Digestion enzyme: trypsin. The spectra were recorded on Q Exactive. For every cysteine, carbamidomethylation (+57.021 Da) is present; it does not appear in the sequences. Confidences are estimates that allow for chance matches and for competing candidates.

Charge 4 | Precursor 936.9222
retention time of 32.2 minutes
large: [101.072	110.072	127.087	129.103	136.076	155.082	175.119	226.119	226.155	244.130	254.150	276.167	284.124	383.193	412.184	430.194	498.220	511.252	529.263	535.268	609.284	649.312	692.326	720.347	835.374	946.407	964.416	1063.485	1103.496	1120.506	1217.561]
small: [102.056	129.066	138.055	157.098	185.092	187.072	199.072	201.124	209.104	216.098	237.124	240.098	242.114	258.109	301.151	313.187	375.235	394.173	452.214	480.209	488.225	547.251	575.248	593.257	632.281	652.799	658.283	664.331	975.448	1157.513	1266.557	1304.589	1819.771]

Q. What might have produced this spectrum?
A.
#1 ADDKVYPGEQYTYVMHASQEQSPGVEDANCVTR [99%]

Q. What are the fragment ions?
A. 175.12 -> y1 | 276.17 -> y2 | 375.24 -> y3 | 535.27 -> y4 | 649.31 -> y5 | 720.35 -> y6 | 835.37 -> y7 | 964.42 -> y8 | 1063.49 -> y9 | 1120.51 -> y10 | 1217.56 -> y11 | 609.28 -> y11++ | 1304.59 -> y12 | 652.80 -> y12++ | 187.07 -> b2 | 430.19 -> b4 | 529.26 -> b5 | 692.33 -> b6 | 975.45 -> b9 | 488.23 -> b9++ | 1103.50 -> b10 | 1266.56 -> b11 | 632.28 -> y5-NH3 | 946.41 -> y8-H2O | 412.18 -> b4-H2O | 511.25 -> b5-H2O | 664.33 -> a6 | 127.09 -> int. PG-CO | 129.10 -> int. GV-CO | 155.08 -> int. PG | 157.10 -> int. GV | 185.09 -> int. SP | 201.12 -> int. VT | 209.10 -> int. HA | 216.10 -> int. SQ | 240.10 -> int. EQ-H2O | 242.11 -> int. SPG | 244.13 -> int. DK | 254.15 -> int. PGV | 258.11 -> int. EQ | 284.12 -> int. PGE | 383.19 -> int. PGVE | 498.22 -> int. PGVED | 575.25 -> int. PGEQY | 101.07 -> imm Q | 102.06 -> imm E | 110.07 -> imm H | 136.08 -> imm Y

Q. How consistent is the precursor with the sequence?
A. We calculate m/z 936.9190, so the error is +3.4 ppm.